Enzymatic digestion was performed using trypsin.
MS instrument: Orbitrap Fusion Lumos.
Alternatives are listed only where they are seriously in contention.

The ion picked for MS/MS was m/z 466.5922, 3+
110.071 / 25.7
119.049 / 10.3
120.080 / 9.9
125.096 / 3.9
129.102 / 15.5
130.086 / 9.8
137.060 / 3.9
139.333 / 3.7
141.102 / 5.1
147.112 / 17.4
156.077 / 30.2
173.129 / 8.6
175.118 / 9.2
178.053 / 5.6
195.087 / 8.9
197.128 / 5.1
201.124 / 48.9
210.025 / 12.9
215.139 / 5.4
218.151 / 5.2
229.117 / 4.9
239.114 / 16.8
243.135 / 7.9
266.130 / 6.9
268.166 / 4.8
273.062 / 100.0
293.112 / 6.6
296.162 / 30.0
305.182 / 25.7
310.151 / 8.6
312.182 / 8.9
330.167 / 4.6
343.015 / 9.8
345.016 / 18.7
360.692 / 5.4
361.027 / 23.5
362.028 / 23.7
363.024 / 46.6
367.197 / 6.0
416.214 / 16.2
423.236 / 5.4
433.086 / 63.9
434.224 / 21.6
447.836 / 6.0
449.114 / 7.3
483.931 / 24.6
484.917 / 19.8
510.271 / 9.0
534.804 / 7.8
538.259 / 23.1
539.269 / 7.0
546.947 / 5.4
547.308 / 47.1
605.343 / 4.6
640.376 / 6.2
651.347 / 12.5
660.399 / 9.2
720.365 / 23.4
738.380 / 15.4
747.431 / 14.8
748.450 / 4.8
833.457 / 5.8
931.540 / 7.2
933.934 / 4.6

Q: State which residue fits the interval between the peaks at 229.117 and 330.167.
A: gap=101.050; residue=threonine (T); residue mass=101.048

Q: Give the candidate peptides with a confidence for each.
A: DLTHAISILESAK [0.99]

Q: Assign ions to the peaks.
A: y1 +K at 147.112; y2 +A at 218.151; y3 +S at 305.182; y4 +E at 434.224; y5 +L at 547.308; y6 +I at 660.399; y7 +S at 747.431; y9 +AI at 931.540; y10++ +H at 534.804; b2 +DL at 229.117; b3 +T at 330.167; b5 +HA at 538.259; b6 +I at 651.347; b7 +S at 738.380; y1-H2O at 129.102; y1-NH3 at 130.086; y4-H2O at 416.214; b7-H2O at 720.365; b7-H2O++ at 360.692; b8-H2O at 833.457; a2 at 201.124; internal THA at 310.151; internal LTHA at 423.236; immonium H at 110.071

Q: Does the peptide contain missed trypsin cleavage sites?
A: It has none.

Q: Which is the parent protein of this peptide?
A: Leucine-rich repeat-containing protein 37A (LRRC37A, A6NMS7), residues 1274 to 1286; it is shared, with other genes numbering 2.

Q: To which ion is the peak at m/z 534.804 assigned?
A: The peak at m/z 534.804 belongs to y10++, i.e. the last 10 residues (HAISILESAK), charge 2+.